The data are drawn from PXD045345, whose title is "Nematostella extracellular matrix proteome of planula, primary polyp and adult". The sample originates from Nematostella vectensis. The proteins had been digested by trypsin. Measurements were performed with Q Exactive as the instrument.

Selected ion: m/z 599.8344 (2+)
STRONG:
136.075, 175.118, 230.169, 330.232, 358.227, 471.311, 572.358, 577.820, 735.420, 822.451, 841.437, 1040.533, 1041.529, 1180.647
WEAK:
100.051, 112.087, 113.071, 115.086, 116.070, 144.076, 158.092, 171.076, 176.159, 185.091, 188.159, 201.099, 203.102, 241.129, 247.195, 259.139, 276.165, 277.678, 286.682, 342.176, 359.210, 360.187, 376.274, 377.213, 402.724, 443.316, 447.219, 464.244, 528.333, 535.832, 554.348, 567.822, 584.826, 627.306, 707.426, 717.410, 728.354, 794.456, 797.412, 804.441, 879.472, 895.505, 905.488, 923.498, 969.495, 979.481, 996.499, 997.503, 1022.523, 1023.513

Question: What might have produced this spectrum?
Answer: {"[TMT6plex]-QLTYSTTR": "near certain"}

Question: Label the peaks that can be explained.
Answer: imm R-NH3 = 112.087; imm Y = 136.075; y1-NH3 = 158.092; y1 = 175.118; internal TT-H2O = 185.091; internal TT = 203.102; intact tag = 230.169; y2-NH3 = 259.139; y2 = 276.165; a1 = 330.232; b1 = 358.227; y3-NH3 = 360.187; y3 = 377.213; a2 = 443.316; y4-NH3 = 447.219; y4 = 464.244; b2 = 471.311; b3-H2O = 554.348; b3 = 572.358; y5 = 627.306; a4 = 707.426; b4-H2O = 717.410; y6 = 728.354; b4 = 735.420; a5 = 794.456; b5-H2O = 804.441; b5 = 822.451; y7 = 841.437; a6 = 895.505; b6-H2O = 905.488; b6 = 923.498

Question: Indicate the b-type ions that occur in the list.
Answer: b1, b2, b3, b4, b5 and b6.

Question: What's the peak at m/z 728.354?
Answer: m/z 728.354 is assigned as y6, that is, the last 6 residues (TYSTTR), charge 1+.